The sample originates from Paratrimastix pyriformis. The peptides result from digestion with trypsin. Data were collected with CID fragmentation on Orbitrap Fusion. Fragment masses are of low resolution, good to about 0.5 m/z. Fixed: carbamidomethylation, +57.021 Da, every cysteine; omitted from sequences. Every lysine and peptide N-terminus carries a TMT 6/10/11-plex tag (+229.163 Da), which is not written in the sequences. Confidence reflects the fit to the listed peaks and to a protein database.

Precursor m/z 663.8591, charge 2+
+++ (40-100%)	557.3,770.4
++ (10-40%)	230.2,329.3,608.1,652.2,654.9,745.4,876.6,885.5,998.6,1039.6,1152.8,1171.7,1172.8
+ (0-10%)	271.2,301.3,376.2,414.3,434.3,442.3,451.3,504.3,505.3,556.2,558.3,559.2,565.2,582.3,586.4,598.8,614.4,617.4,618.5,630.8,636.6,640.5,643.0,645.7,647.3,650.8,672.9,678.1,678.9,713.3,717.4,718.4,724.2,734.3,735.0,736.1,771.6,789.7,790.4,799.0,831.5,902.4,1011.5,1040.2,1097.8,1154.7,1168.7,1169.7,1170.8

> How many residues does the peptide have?
The peptide has 9 residues.

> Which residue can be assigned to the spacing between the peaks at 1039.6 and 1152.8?
Delta = 113.2; match: leucine or isoleucine (L/I) (residue mass 113.1).

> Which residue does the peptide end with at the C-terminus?
Arginine, i.e. R.

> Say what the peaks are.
{"451.3": "y3 +YIR", "582.3": "y4 +M", "770.4": "y6 +GM", "885.5": "y7 +D", "998.6": "y8 +I", "329.3": "b1 +V", "442.3": "b2 +I", "557.3": "b3 +D", "614.4": "b4 +G", "745.4": "b5 +M", "876.6": "b6 +M", "1039.6": "b7 +Y", "1152.8": "b8 +I", "271.2": "y2-NH3", "301.3": "a1", "414.3": "a2", "654.9": "prec-H2O++", "558.3": "b3 iso1", "771.6": "y6 iso1"}

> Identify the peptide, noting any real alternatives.
VIDGMMYIR (99%)

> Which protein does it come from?
Peptidyl-prolyl cis-trans isomerase (PAPYR_9188, A0ABQ8UCK2), residues 214 to 222.

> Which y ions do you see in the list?
y3, y4, y6, y7 and y8.

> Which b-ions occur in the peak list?
b1, b2, b3, b4, b5, b6, b7 and b8.

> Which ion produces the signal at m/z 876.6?
The peak at m/z 876.6 is b6: the first 6 residues (VIDGMM), charge 1+.